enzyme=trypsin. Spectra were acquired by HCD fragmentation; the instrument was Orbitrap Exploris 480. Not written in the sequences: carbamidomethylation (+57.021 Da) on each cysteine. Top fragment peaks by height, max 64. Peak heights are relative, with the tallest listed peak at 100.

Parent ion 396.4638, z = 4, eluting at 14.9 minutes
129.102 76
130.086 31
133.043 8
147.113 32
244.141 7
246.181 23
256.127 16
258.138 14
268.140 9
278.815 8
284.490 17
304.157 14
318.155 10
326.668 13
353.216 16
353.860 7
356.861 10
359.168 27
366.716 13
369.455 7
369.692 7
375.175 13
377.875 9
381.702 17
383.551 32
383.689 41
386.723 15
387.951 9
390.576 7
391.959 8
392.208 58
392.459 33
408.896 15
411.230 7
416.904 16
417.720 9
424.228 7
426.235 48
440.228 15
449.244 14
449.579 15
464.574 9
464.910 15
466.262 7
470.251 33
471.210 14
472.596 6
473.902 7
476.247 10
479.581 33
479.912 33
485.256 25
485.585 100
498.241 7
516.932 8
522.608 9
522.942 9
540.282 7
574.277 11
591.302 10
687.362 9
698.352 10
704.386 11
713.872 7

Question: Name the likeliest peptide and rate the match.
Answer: RSDRHNILRQCK (99%)

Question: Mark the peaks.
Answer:
- y1, 147.113
- y4, 591.302
- y5, 704.386
- y7(2+), 466.262
- y8(3+), 356.861
- y9(3+), 408.896
- y11(2+), 713.872
- y11(3+), 476.247
- b2, 244.141
- b3, 359.168
- b4(2+), 258.138
- b5(2+), 326.668
- b6(2+), 383.689
- b6(3+), 256.127
- b7(2+), 440.228
- b9(3+), 383.551
- b10(3+), 426.235
- b11(3+), 479.581
- y1-18, 129.102
- y1-17, 130.086
- y4-17, 574.277
- y5-17, 687.362
- b4-17, 498.241
- b5-17(2+), 318.155
- b6-17(2+), 375.175
- prec-18(4+), 391.959
- prec-17(4+), 392.208
- imm(C(cam)), 133.043
- prec-17(4+) isotope, 392.459
- b11(3+) isotope, 479.912

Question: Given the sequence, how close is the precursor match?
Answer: The error is -0.6 ppm, given a calculated m/z of 396.4640.